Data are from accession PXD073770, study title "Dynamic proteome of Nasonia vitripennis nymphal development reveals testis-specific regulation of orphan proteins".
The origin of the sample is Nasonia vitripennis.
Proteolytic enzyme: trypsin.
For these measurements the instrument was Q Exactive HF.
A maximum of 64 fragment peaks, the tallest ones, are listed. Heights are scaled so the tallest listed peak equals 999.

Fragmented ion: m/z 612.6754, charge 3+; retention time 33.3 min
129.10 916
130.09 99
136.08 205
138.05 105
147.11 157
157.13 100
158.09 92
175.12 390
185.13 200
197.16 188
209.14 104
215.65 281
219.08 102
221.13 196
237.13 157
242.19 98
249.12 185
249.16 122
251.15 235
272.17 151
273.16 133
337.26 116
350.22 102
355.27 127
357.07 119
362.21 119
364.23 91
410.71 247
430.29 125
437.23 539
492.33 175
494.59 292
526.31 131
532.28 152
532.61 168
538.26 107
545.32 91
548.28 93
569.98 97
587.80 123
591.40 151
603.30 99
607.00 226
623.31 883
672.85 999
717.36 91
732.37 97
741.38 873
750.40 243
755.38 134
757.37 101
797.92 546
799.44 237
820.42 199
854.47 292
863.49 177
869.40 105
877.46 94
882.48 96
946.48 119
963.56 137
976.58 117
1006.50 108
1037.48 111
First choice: KLLHVAVSDVNDDVRR
Confidence in the match: very high
Modifications: none
Source protein: 26S proteasome non-ATPase regulatory subunit 1 (100114985, A0A7M7LUF2)
Protein positions: 619-634
Observed mass: 1835.004 Da
Residues whose order the peaks leave open: S8-D9, V10-D12, V14-R15
Labelled peaks: y1-NH3 at 158.09, y1 at 175.12, HV-CO internal at 209.14, y3++ at 215.65, HV internal at 237.13, b2 at 242.19, LH internal at 251.15, y4++ at 273.16, b3-H2O at 337.26, LHV internal at 350.22, b3 at 355.27, LLH internal at 364.23, y3 at 430.29, y7++ at 437.23, b4 at 492.33, y13+++ at 494.59, y14+++ at 532.28, y14+++ isotope at 532.61, y9++ at 538.26, y4 at 545.32, y15+++ at 569.98, y10++ at 587.80, b5 at 591.40, prec-NH3+++ at 607.00, y11++ at 623.31, y12++ at 672.85, y13-H2O++ at 732.37, y13++ at 741.38, y14++ at 797.92, y15++ at 854.47, b9 at 963.56